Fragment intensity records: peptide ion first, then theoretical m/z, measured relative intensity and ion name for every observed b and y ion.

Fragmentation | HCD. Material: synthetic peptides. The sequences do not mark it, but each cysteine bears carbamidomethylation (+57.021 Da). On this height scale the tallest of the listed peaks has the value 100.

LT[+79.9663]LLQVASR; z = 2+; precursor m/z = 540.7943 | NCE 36
175.119 13 y1
262.151 10 y2
280.661 1 y5++
295.105 5 b2
333.188 32 y3
337.203 2 y6++
408.189 1 b3
432.257 53 y4
560.315 100 y5
673.399 81 y6
786.483 45 y7

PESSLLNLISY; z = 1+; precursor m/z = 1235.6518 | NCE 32
227.103 43 b2
269.113 5 y2
314.135 55 b3
401.167 32 b4
514.251 49 b5
609.324 28 y5
627.335 57 b6
741.378 64 b7
854.462 100 b8
922.524 13 y8
967.546 13 b9

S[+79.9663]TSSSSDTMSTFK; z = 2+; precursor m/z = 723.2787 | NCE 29
147.113 23 y1
269.053 28 b2
294.181 19 y2
356.085 9 b3
395.229 20 y3
482.261 31 y4
613.301 16 y5
714.349 54 y6
829.376 28 y7
916.408 73 y8
1003.440 100 y9
1090.472 83 y10
1177.504 35 y11

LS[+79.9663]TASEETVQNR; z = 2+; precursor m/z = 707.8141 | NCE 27
175.119 8 y1
281.090 12 b2
289.162 23 y2
382.137 3 b3
417.220 53 y3
438.215 1 y7++
453.174 8 b4
481.731 6 y8++
516.289 30 y4
540.207 1 b5
567.773 2 y10++
617.337 60 y5
746.379 74 y6
875.422 55 y7
962.454 100 y8
1033.491 36 y9
1134.539 18 y10
1301.537 2 y11